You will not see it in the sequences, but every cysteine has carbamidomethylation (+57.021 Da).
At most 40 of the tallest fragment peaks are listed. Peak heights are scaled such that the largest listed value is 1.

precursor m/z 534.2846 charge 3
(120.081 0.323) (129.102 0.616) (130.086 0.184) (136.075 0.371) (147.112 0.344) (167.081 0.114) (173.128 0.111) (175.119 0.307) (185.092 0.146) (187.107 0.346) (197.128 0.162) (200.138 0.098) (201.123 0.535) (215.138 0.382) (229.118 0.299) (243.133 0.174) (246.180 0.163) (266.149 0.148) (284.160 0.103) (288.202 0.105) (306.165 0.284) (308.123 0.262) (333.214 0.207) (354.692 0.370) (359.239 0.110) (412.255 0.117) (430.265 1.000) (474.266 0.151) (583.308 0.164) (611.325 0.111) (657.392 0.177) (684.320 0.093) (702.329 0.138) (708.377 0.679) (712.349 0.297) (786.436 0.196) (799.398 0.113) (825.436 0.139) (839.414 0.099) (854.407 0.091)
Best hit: VKEEESLENIPSVK, very high
PTMs: none | Formula: C69H117N17O26 | Calculated monoisotopic mass: 1599.8356 Da | Precursor mass error: -2.2 ppm | Matched intensity: 35% | Bond coverage: 7 of 13 | Protein's organism: Mus musculus
Fragment assignments:
mz,ion
129.102,y(1)-H2O+
130.086,y(1)-NH3+
147.112,y(1)+
246.180,y(2)+
266.149,internal PSV-H2O
284.160,internal PSV
333.214,y(3)+
412.255,y(4)-H2O+
430.265,y(4)+
657.392,y(6)+
684.320,b(6)-H2O+
702.329,b(6)+
786.436,y(7)+

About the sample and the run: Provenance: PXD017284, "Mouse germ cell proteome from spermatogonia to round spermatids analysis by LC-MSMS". The biological source of the sample is Mus musculus. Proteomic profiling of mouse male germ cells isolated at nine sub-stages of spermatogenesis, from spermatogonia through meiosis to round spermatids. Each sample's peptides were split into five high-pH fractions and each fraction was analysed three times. Recorded for this sample: material: male germ cells; time: round spermatids; fraction: fraction 1. Proteolysis: trypsin. Instrument and fragmentation method: Q Exactive HF, HCD.